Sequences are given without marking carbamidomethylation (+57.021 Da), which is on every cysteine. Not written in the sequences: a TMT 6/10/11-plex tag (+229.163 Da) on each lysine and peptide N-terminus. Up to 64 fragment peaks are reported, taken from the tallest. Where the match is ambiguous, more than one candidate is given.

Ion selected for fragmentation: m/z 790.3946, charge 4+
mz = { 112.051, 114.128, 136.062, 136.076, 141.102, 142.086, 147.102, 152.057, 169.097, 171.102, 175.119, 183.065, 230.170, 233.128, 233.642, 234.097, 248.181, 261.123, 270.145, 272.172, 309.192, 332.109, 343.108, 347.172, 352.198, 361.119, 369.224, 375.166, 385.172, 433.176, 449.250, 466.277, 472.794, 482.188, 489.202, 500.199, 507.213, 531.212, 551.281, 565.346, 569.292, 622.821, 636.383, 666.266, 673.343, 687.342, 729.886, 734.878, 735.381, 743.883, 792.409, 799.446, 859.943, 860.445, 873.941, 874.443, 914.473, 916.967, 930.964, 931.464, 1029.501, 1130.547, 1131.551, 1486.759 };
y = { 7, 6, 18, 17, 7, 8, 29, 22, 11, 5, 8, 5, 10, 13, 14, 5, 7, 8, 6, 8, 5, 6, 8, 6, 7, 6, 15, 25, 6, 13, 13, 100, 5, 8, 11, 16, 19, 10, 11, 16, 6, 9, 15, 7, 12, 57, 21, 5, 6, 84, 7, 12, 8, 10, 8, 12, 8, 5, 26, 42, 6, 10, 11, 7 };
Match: VKEEGY(+79.97)ELPYNPATDDYAVPPPR [99%]
Precursor error: +2.5 ppm
Matched intensity: 70%
Cleavages seen: 17 of 22
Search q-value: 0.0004
Observed mass: 3157.549 Da
Fragment assignments: 466.277: y4 | 743.883: b8²⁺ | 687.342: b7²⁺ | 931.464: b11²⁺ 13C | 930.964: b11²⁺ | 375.166: internal-PYN | 136.076: imm Y | 500.199: internal-PATDD | 565.346: y5 | 369.224: y3 | 636.383: y6 | 233.642: y4²⁺ | 449.250: y4-NH3 | 233.128: internal-PY-CO | 874.443: b10²⁺ 13C | 799.446: y7 | 1131.551: y10 13C | 169.097: internal-PA | 230.170: tag ion | 1130.547: y10 | 622.821: b6²⁺ | 175.119: y1 | 272.172: y2 | 873.941: b10²⁺ | 261.123: internal-PY | 914.473: y8 | 352.198: y3-NH3 | 792.409: b9²⁺ | 1486.759: b8 | 141.102: internal-PA-CO | 1029.501: y9 | 332.109: internal-TDD | 735.381: b8-H2O²⁺ 13C | 270.145: internal-PAT | 385.172: internal-PATD | 472.794: b4²⁺ | 734.878: b8-H2O²⁺

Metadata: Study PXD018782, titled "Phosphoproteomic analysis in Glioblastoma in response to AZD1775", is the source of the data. Taxonomy: Homo sapiens. The sample: strain: patient-derived xenograft line GBM22; material: glioblastoma xenograft tumour tissue; health: glioblastoma; method: TMT10plex labelling. Protein digestion was performed with trypsin. The fragmentation method was HCD.